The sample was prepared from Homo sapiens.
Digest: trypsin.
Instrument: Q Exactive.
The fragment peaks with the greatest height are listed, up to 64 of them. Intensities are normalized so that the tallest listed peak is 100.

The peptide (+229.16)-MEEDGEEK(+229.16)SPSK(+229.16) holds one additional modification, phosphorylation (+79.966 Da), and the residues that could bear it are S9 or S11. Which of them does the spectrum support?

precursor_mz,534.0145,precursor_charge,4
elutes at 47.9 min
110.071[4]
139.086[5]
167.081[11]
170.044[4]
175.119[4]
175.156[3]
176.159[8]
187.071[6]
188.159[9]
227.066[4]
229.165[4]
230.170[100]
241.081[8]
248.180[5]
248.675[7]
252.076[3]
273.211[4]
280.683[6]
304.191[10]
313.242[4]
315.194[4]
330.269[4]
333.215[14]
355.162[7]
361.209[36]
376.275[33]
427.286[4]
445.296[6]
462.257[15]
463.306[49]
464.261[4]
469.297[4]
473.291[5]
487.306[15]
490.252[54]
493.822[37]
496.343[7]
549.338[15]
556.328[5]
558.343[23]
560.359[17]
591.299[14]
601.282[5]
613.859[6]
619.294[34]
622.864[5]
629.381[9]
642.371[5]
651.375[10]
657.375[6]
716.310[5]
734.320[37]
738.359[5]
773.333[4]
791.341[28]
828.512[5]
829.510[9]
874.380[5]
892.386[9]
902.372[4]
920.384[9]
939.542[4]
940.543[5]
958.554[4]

What is seen for y3(2+) at 280.683, y2 at 463.306 and y3 at 560.359 fits S9 and does not fit S11. The modified residue is S9: (+229.16)-MEEDGEEK(+229.16)S(+79.97)PSK(+229.16).

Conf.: 0.99
Fragment ions:
187.07,internal GE
230.17,cleaved tag
280.68,y3(2+)
315.19,y4-H3PO4(2+)
333.22,a1
361.21,b1
376.28,y1
445.30,y2-H2O
462.26,a2
463.31,y2
469.30,internal EK(+229.16)-H2O
487.31,internal EK(+229.16)
490.25,b2
493.82,y5-H3PO4(2+)
558.34,y6-H3PO4(2+)
560.36,y3
591.30,a3
601.28,b3-H2O
619.29,b3
622.86,y7-H3PO4(2+)
629.38,y4-H3PO4
651.38,y8-H3PO4(2+)
716.31,b4-H2O
734.32,b4
738.36,b9-H3PO4(2+)
773.33,b5-H2O
791.34,b5
892.39,a6
902.37,b6-H2O
920.38,b6